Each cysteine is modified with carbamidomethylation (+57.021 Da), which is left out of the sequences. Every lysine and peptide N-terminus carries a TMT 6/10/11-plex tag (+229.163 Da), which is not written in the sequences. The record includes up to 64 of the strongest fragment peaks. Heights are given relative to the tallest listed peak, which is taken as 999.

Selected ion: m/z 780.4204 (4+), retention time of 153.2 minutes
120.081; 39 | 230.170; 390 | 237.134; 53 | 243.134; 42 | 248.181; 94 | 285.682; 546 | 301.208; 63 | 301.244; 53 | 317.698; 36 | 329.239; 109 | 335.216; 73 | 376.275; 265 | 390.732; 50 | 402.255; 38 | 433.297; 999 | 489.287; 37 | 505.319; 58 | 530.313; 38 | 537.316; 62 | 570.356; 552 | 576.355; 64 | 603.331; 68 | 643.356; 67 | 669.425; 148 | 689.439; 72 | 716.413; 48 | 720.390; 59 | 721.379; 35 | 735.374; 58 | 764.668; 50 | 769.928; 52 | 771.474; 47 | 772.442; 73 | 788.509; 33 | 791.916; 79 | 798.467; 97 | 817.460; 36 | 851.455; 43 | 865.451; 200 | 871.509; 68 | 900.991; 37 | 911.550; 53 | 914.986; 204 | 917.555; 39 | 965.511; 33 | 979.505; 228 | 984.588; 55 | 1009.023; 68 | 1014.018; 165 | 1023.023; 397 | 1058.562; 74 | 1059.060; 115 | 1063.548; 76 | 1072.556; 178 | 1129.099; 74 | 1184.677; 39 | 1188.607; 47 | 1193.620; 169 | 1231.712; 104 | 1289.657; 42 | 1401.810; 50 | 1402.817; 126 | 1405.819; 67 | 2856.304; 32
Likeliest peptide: ATSNLTQENM[Oxidation]PTLFVESVLEVHGK
Reliability: secure
Molecular formula: C131[13C]8H226N32[15N]2O44S | Theoretical neutral mass: 3117.6422 Da | Backbone bonds with an ion: 13 of 23 | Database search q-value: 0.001 | From protein: Cullin-2 (CUL2, Q13617) | Position in protein: 326-349 | Protein's organism: Homo sapiens | Neutral mass: 3117.652 Da
Fragment annotation: 433.297 is y2 | 570.356 is y3 | 285.682 is y3++ | 230.170 is cleaved tag | 376.275 is y1 | 1193.620 is y19-NH3++ | 669.425 is y4 | 798.467 is y5 | 335.216 is y4++ | 603.331 is b4 | 301.208 is b1 | 911.550 is y6 | 237.134 is int. VH | 390.732 is y5-H2O++ | 716.413 is b5 | 1188.607 is b9 | 243.134 is int. LE | 120.081 is imm. F | 402.255 is b2 | 489.287 is b3 | 817.460 is b6
Probably co-isolated: VSGGLEVLAEK, 2+, precursor 780.47. Ions: 505.319 is y2 | 530.313 is b4 | 576.355 is y3 | 689.439 is y4 | 772.442 is b6 | 788.509 is y5 | 871.509 is b7 | 917.555 is y6 | 984.588 is b8 | 1184.677 is b10 | 1231.712 is y10

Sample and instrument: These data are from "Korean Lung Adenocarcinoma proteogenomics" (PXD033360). The sample originates from Homo sapiens. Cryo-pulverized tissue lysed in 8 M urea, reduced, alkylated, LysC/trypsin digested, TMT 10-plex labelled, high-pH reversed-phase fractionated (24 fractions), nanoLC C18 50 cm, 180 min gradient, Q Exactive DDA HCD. The sample: material: lung tissue; clinical group: never-smoker lung adenocarcinoma without EGFR or ALK alteration; extract: tryptic peptides, high-pH reversed-phase fraction, global proteome; fraction: 22. The proteins underwent trypsin digestion. Run on Q Exactive, fragmented with HCD.